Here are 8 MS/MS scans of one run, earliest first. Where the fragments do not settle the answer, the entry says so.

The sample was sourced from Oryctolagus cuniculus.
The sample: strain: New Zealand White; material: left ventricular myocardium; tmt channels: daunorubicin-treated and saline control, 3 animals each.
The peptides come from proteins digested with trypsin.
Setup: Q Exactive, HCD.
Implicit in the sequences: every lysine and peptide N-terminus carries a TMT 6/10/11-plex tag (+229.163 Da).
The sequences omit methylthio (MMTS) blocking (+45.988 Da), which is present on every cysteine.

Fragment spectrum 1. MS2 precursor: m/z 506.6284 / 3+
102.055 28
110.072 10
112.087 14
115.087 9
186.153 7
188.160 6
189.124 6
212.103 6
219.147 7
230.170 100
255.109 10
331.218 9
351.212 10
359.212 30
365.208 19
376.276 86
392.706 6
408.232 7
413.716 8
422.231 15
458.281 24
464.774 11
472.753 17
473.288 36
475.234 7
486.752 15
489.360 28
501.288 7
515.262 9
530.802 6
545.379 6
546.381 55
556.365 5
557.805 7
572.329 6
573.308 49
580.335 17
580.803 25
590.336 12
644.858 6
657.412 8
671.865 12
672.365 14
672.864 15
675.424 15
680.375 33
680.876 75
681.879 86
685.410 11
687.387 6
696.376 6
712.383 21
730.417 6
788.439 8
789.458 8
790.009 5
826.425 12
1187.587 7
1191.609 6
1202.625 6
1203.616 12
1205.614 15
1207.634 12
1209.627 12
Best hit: EVDRNEGLK
Confidence in the match: firm, 99%
Other possibilities: -
Elemental formula: C59[13C]8H114N16[15N]2O21; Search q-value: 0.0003; From protein: Ras-related protein Rab-18 (RAB18, G1TFB5); Location: 130-138; Protein's organism: Oryctolagus cuniculus; Measured neutral mass: 1516.863 Da; Residues the ladder does not order: none
Fragment assignments:
- 376.276: y1
- 489.360: y2
- 546.381: y3
- 675.424: y4
- 473.288: y6++
- 530.802: y7++
- 580.335: y8++
- 359.212: b1
- 458.281: b2
- 573.308: b3
- 365.208: b4++
- 422.231: b5++
- 486.752: b6++
- 515.262: b7++
- 657.412: y4-H2O
- 464.774: y6-NH3++
- 712.383: b4-NH3
- 826.425: b5-NH3
- 413.716: b5-NH3++
- 331.218: a1
- 102.055: imm. E
- 112.087: imm. R-NH3
- 230.170: cleaved tag

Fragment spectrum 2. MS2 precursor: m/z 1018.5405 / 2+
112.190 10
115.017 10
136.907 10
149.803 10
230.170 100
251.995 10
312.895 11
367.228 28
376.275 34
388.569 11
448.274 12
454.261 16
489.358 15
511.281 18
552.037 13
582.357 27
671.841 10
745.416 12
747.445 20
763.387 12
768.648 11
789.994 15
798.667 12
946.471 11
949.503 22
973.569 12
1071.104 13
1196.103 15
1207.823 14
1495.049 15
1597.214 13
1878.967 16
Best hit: HSGVYGASVSDEELK
Confidence in the match: firm, 99%
Other possibilities: -
Elemental formula: C83[13C]8H144N20[15N]2O30; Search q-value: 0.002; From protein: Coiled-coil-helix-coiled-coil-helix domain containing 3 (CHCHD3, A0A5F9CS83); Location: 82-96; Protein's organism: Oryctolagus cuniculus; Measured neutral mass: 2035.066 Da; Residues the ladder does not order: V4-V9, S10-D11
Fragment assignments:
- 376.275: y1
- 489.358: y2
- 747.445: y4
- 949.503: y6
- 367.228: b1
- 454.261: b2
- 511.281: b3
- 230.170: cleaved tag

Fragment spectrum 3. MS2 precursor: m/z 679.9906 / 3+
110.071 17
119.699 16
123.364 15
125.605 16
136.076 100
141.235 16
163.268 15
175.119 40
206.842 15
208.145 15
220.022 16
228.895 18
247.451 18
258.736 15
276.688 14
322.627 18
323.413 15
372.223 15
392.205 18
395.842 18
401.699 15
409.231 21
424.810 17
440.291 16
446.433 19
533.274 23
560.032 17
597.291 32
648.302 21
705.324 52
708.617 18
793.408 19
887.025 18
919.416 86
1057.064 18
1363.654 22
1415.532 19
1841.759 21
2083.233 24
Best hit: unassigned
Measured neutral mass: 2036.950 Da

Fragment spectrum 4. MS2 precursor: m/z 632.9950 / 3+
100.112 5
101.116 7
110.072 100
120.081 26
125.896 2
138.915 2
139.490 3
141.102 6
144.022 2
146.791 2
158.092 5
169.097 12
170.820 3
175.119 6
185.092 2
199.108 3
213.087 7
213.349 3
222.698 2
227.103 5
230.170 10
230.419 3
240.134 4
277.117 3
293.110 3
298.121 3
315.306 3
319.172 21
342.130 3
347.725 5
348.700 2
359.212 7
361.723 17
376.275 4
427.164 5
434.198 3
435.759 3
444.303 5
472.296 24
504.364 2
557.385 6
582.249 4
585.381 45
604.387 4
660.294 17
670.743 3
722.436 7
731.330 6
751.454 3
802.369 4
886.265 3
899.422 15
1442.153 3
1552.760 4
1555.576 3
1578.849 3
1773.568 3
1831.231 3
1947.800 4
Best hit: ELLHFEPAAPEDSGR
Confidence in the match: firm, 99%
Other possibilities: -
Elemental formula: C81[13C]4H130N21[15N]O27; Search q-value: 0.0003; From protein: Basement membrane-specific heparan sulfate proteoglycan core protein (HSPG2, G1TN89); Location: 3185-3199; Protein's organism: Oryctolagus cuniculus; Measured neutral mass: 1895.963 Da; Residues the ladder does not order: F5-E6, P10-E11, S13-G14
Fragment assignments:
- 175.119: y1
- 319.172: y3
- 434.198: y4
- 660.294: y6
- 731.330: y7
- 802.369: y8
- 899.422: y9
- 359.212: b1
- 472.296: b2
- 585.381: b3
- 722.436: b4
- 361.723: b4++
- 158.092: y1-NH3
- 444.303: a2
- 557.385: a3
- 141.102: internal-PA-CO
- 169.097: internal-PA
- 199.108: internal-EP-CO
- 227.103: internal-EP
- 240.134: internal-PAA
- 277.117: internal-FE
- 342.130: internal-PED
- 110.072: imm. H
- 120.081: imm. F
- 230.170: cleaved tag

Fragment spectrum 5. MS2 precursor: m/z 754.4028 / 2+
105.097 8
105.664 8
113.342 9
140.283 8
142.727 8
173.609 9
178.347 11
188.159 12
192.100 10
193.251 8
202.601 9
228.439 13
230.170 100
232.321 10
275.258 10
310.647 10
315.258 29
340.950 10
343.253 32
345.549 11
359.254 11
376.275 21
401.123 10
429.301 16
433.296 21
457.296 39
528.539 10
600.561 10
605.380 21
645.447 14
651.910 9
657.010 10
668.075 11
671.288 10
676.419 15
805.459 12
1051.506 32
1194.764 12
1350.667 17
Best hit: LNPCEATAGK
Confidence in the match: firm, 99%
Other possibilities: -
Elemental formula: C58[13C]8H112N14[15N]2O19S2; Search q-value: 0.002; From protein: Palmdelphin (PALMD, G1T2X6); Location: 369-378; Protein's organism: Oryctolagus cuniculus; Measured neutral mass: 1506.791 Da; Residues the ladder does not order: P3-C4, T7-A8
Fragment assignments:
- 376.275: y1
- 433.296: y2
- 605.380: y4
- 676.419: y5
- 805.459: y6
- 1051.506: y8
- 343.253: b1
- 457.296: b2
- 315.258: a1
- 429.301: a2
- 230.170: cleaved tag

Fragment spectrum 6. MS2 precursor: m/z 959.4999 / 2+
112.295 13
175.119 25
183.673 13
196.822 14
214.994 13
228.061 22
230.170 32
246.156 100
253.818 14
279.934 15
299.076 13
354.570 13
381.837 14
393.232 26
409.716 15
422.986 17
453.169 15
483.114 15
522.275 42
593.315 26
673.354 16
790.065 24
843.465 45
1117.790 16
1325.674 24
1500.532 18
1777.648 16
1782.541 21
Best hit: YEAPQAADGLAGALDAR
Confidence in the match: good, 90%
Other possibilities: -
Elemental formula: C80[13C]4H133N22[15N]O28; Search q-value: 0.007; From protein: Target of myb1 membrane trafficking protein (TOM1, U3KM53); Location: 387-403; Protein's organism: Oryctolagus cuniculus; Measured neutral mass: 1916.985 Da; Residues the ladder does not order: P4-D8, G9-L10, A11-D15
Fragment assignments:
- 175.119: y1
- 246.156: y2
- 673.354: y7
- 843.465: y9
- 1325.674: y14
- 393.232: b1
- 522.275: b2
- 593.315: b3
- 230.170: cleaved tag

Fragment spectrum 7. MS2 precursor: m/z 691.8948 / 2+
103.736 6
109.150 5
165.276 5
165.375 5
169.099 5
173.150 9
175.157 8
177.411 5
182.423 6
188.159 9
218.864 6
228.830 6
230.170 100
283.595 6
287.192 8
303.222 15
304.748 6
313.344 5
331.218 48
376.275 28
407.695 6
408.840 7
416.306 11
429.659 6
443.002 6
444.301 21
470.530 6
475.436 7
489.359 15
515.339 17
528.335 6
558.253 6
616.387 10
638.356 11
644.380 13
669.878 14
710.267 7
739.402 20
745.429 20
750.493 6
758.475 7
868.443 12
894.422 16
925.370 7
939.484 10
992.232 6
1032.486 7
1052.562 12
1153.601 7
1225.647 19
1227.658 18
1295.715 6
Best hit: TLAETCIK
Confidence in the match: firm, 99%
Other possibilities: -
Elemental formula: C54[13C]8H109N11[15N]2O17S2; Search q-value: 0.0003; From protein: Desmocollin 2 (DSC2, A0A5F9CZD8); Location: 892-899; Protein's organism: Oryctolagus cuniculus; Measured neutral mass: 1381.775 Da; Residues the ladder does not order: none
Fragment assignments:
- 376.275: y1
- 489.359: y2
- 638.356: y3
- 739.402: y4
- 868.443: y5
- 939.484: y6
- 1052.562: y7
- 331.218: b1
- 444.301: b2
- 515.339: b3
- 644.380: b4
- 745.429: b5
- 894.422: b6
- 303.222: a1
- 416.306: a2
- 616.387: a4
- 230.170: cleaved tag

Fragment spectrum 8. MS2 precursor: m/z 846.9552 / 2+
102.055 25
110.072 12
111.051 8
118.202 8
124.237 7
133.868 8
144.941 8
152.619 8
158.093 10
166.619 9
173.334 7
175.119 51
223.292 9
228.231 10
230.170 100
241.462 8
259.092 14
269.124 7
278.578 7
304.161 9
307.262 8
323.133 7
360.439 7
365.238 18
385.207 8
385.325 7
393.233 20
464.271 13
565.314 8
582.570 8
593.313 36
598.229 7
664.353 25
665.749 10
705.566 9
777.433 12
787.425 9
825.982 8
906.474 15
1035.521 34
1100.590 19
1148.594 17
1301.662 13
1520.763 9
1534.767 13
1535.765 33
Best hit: YAEALEEIIQER
Confidence in the match: firm, 99%
Other possibilities: -
Elemental formula: C72[13C]4H122N17[15N]O25; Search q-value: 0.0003; From protein: Sulfide:quinone oxidoreductase, mitochondrial (SQOR, A0A5F9C3S9); Location: 242-253; Protein's organism: Oryctolagus cuniculus; Measured neutral mass: 1691.896 Da; Residues the ladder does not order: I9-Q10
Fragment assignments:
- 175.119: y1
- 304.161: y2
- 787.425: y6
- 1100.590: y9
- 393.233: b1
- 464.271: b2
- 593.313: b3
- 664.353: b4
- 777.433: b5
- 906.474: b6
- 1035.521: b7
- 1148.594: b8
- 158.093: y1-NH3
- 385.207: y6-H2O++
- 365.238: a1
- 565.314: a3
- 259.092: internal-EE
- 102.055: imm. E
- 230.170: cleaved tag